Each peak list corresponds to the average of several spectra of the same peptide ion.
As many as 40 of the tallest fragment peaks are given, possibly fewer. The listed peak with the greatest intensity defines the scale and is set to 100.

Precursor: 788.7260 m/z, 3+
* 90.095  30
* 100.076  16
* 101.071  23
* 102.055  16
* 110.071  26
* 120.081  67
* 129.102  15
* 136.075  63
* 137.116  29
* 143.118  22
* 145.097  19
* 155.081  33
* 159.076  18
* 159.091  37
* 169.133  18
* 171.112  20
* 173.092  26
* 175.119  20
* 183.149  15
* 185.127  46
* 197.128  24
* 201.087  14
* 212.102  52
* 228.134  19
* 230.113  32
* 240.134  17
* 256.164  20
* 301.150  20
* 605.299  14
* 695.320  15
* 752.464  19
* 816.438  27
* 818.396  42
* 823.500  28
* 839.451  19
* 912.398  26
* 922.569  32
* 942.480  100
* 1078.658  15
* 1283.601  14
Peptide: ATGAVITDWR(+10)PEDPAFWQQR(+10), probability 90%
Elemental formula: C94[13C]12H154N22[15N]8O31
Calculated mass: 2363.1562 Da
Matched intensity: 55%
From protein: Nitrate/nitrite antiporter NarK (narK, P10903)
Position in protein: 10-29
Protein's organism: Escherichia coli
Residues whose order the peaks leave open: A1-T2, V5-D8, W9-R10, P11-D13, P14-Q19
Peaks accounted for: y1 at 185.13, y7 at 942.48, y10 at 1283.60, y12++ at 818.40, b2 at 173.09, b3 at 230.11, b4 at 301.15, b2-H2O at 155.08, b3-H2O at 212.10, a2 at 145.10, AV-CO internal at 143.12, TG internal at 159.08, AV internal at 171.11, GAV internal at 228.13, Imm-Q at 101.07, Imm-E at 102.06, Imm-F at 120.08, Imm-W at 159.09

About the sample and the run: Sample species: Escherichia coli. The method of fragmentation was HCD.